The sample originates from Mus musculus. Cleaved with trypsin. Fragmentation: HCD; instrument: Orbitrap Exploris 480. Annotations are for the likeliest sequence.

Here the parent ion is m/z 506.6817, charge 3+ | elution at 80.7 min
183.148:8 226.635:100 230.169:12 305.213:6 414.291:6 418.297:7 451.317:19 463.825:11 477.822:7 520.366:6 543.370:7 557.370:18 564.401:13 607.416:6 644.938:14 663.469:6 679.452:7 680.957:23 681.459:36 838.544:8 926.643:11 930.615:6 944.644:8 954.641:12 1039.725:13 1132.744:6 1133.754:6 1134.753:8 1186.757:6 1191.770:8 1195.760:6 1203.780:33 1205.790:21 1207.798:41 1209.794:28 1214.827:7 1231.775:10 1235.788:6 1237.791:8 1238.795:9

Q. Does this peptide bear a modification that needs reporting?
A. Yes, the peptide is modified: a TMTpro tag on the N-terminus and a TMTpro tag on K8.

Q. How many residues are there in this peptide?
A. Residue count: 8.

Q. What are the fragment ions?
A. 451.317 (y(1)) | 564.401 (y(2)) | 663.469 (y(3)) | 944.644 (y(6)) | 418.297 (b(1)) | 954.641 (b(6)) | 477.822 (b(6)++) | 557.370 (b(2)-NH3) | 838.544 (b(5)-NH3) | 926.643 (a(6)) | 305.213 (cleaved tag)

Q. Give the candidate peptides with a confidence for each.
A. {"(tmtpro)-LRPIAVIK(tmtpro)": "99%"}

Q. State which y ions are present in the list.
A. y1, y2, y3 and y6.

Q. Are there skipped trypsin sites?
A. No, none.

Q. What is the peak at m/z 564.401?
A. It is y(2) at m/z 564.401: the last 2 residues (IK), charge 1+.

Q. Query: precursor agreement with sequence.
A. Using the theoretical m/z of 506.6844, one obtains an error of -5.4 ppm.